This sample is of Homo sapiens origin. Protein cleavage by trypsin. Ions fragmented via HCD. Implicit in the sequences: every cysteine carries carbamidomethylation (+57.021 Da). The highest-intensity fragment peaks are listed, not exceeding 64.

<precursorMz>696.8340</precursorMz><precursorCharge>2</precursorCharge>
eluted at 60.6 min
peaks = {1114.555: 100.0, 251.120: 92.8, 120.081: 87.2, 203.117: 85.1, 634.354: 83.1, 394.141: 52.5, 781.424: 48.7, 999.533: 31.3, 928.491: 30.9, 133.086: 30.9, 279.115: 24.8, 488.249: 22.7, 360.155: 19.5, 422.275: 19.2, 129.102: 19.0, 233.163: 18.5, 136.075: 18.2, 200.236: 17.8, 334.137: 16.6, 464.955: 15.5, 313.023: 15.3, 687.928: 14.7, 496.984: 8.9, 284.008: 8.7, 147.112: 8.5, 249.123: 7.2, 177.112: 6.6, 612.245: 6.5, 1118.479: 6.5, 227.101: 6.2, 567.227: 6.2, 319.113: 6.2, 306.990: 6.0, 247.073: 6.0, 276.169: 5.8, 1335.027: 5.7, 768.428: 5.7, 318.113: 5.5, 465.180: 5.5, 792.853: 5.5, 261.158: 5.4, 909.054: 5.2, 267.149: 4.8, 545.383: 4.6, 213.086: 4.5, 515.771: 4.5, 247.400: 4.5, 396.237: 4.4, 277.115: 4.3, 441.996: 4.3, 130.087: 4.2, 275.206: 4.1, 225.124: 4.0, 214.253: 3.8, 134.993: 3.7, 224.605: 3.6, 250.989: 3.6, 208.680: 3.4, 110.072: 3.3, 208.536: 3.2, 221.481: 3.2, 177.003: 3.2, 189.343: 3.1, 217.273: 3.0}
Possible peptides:
* FMDAFFPDFKK (prob. 99%)
Elemental formula: C69H93N13O16S
Calculated mass: 1391.6584 Da
Error: -3.6 ppm
From protein: Thioredoxin domain-containing protein 3 (NME8, Q8N427)
Protein's organism: Homo sapiens
Observed mass: 1391.653 Da
Stretches of unproven order: F1-M2, P7-D8
Labelled peaks: 147.112: y1, 275.206: y2, 422.275: y3, 634.354: y5, 781.424: y6, 928.491: y7, 999.533: y8, 1114.555: y9, 279.115: b2, 394.141: b3, 465.180: b4, 612.245: b5, 129.102: y1-H2O, 130.087: y1-NH3, 251.120: a2, 213.086: internal-PD, 247.073: internal-MD, 276.169: internal-FK, 318.113: internal-MDA, 334.137: internal-DAF, 360.155: internal-FPD, 488.249: internal-PDFK, 120.081: F immonium